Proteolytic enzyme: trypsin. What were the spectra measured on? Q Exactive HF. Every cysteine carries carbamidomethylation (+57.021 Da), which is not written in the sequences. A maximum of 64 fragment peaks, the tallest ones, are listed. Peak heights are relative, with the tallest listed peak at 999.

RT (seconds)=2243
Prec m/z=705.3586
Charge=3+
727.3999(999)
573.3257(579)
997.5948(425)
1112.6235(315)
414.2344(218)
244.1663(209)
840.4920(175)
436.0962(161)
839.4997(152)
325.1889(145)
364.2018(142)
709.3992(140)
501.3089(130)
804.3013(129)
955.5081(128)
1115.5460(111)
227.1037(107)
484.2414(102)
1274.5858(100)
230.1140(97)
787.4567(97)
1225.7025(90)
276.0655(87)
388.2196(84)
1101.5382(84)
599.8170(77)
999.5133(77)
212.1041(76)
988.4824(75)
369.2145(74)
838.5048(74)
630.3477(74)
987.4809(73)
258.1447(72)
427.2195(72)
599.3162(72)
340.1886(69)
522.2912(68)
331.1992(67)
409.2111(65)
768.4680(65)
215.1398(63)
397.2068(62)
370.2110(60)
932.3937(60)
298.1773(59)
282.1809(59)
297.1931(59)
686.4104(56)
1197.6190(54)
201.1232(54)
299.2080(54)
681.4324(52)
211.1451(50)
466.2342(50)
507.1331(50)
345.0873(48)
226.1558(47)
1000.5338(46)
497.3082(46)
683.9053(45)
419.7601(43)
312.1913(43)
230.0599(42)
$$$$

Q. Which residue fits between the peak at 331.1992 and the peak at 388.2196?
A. The spacing of 57.0204 matches glycine (G), whose residue mass is 57.0215.

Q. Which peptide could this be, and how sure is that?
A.
1. GATLKPISACCDIPELGSPK, probability 0.99

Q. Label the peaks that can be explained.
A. 244.1663 y2, 331.1992 y3, 388.2196 y4, 501.3089 y5, 630.3477 y6, 727.3999 y7, 364.2018 y7++, 840.4920 y8, 955.5081 y9, 1115.5460 y10, 230.1140 b3, 681.4324 b7, 768.4680 b8, 839.4997 b9, 1274.5858 b12, 226.1558 y2-H2O, 370.2110 y4-H2O, 709.3992 y7-H2O, 212.1041 b3-H2O, 325.1889 b4-H2O, 201.1232 int(IS), 211.1451 int(PI), 215.1398 int(TL), 227.1037 int(PE), 258.1447 int(LGS), 276.0655 int(CD), 298.1773 int(PIS), 340.1886 int(IPE), 369.2145 int(PISA), 397.2068 int(PELG), 436.0962 int(CCD), 484.2414 int(PELGS), 507.1331 int(ACCD)

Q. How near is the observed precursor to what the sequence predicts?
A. Calculation gives m/z 705.3589, hence an error of -0.4 ppm.